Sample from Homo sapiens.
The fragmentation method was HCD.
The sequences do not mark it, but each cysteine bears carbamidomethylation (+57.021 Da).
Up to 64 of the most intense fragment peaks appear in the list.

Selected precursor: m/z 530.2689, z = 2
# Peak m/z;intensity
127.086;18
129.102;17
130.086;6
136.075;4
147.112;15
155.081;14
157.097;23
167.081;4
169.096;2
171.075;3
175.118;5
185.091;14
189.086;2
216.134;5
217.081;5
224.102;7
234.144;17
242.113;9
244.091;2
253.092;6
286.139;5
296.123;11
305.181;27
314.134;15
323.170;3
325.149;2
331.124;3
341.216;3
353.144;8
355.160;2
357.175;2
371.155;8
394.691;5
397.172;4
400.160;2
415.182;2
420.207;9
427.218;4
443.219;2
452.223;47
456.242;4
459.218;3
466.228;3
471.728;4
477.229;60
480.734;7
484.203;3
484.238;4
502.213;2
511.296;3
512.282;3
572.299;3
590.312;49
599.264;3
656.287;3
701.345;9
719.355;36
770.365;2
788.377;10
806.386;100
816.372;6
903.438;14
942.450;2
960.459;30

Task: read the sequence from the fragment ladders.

The precursor m/z of 530.2689 at charge 2+ translates to a neutral mass of 1058.523 Da.

y ions, from the C-terminus, starting at water plus a proton (19.018):
y1 147.112: +128.094 = K
y2 234.144: +87.032 = S
y3 305.181: +71.037 = A
y4 420.207: +115.026 = D
y5 477.229: +57.022 = G
y6 590.312: +113.083 = L/I
y7 719.355: +129.043 = E
y8 806.386: +87.031 = S
y9 903.438: +97.052 = P
y10 960.459: +57.021 = G
Subtracting the last y ion from MH+: 99.07 = V

The peptide assignment is VGPSEIGDASK, for which the calculated mass is 1058.524 Da. Note that the steps do not separate L from I.

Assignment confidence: 99%
Interpreted peaks: 806.386 y8+, 477.229 y5+, 590.312 y6+, 452.223 y9++, 719.355 y7+, 960.459 y10+, 305.181 y3+, 157.097 b2+, 127.086 internal GP-CO, 234.144 y2+, 129.102 a2+, 314.134 internal PSE, 147.112 y1+, 903.438 y9+, 185.091 internal PS, 155.081 internal GP, 296.123 internal PSE-H2O, 788.377 y8-H2O+, 701.345 y7-H2O+, 420.207 y4+, 242.113 internal GPS, 371.155 internal GPSE, 480.734 y10++, 224.102 internal GPS-H2O, 130.086 y1-NH3+, 286.139 internal IGD, 216.134 y2-H2O+, 394.691 y8-H2O++, 217.081 internal SE, 427.218 internal PSEI, 167.081 internal PS-H2O, 484.238 internal PSEIG, 471.728 y10-H2O++, 572.299 y6-H2O+, 599.264 internal PSEIGD, 323.170 b4-H2O+, 331.124 internal GDAS, 459.218 y5-H2O+, 942.450 y10-H2O+, 357.175 internal IGDA, 244.091 internal GDA, 443.219 y9-H2O++, 415.182 internal EIGD, 189.086 internal SE-CO